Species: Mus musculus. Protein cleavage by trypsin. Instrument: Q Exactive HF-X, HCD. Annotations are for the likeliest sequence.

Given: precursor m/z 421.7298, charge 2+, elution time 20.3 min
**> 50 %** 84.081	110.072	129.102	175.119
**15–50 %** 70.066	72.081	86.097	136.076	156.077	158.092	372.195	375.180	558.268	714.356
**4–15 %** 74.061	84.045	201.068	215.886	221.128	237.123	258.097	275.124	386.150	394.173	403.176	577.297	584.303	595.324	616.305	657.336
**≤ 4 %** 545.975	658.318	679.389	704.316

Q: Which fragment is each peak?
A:
| m/z | ion |
|---|---|
| 72.08 | imm V |
| 84.08 | imm K-NH3 |
| 136.08 | imm Y |
| 158.09 | y1-NH3 |
| 175.12 | y1 |
| 558.27 | y4 |
| 657.34 | y5 |
| 714.36 | y6 |

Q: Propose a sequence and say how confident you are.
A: KGVYYGR 95%

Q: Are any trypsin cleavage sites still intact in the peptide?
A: The enzyme failed to cut after K1, giving a count of 1.

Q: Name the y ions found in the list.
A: y1, y4, y5 and y6.